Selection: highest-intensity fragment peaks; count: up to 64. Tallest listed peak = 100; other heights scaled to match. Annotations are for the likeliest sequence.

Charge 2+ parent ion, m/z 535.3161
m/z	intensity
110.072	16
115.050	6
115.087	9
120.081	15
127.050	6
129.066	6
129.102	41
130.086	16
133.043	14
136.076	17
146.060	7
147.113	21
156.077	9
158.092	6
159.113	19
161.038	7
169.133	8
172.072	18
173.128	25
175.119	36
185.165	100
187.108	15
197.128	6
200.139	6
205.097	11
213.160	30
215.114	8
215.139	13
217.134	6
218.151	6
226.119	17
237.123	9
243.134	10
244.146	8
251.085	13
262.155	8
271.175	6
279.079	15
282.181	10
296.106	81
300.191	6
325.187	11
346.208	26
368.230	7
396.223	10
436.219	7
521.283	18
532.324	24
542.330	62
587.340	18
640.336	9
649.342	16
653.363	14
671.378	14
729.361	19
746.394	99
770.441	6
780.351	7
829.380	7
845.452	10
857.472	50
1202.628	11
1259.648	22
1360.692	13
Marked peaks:
* 185.165 = a2
* 542.330 = y6
* 857.472 = y9
* 129.102 = y1-H2O
* 213.160 = b2
* 346.208 = y4
* 147.113 = y1
* 130.086 = y1-NH3
* 671.378 = y7
* 653.363 = y7-H2O
* 325.187 = int(PVGA)
* 282.181 = b3-H2O
* 396.223 = int(PVGAA)
* 200.139 = y2-H2O
* 300.191 = b3
* 770.441 = y8
* 218.151 = y2
* 271.175 = y3-H2O
Proposed peptides:
1. IVSVEPVGAAK 99%
Modified residues: none; Mass error: -0.2 ppm; Bond coverage: 7 of 10; Measured neutral mass: 1068.618 Da

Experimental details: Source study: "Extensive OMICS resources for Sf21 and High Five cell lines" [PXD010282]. Organisms in this study: Spodoptera frugiperda and Trichoplusia ni. The digest was prepared with trypsin. Processing: isotope clusters collapsed and converted to charge 1; other peaks left as measured.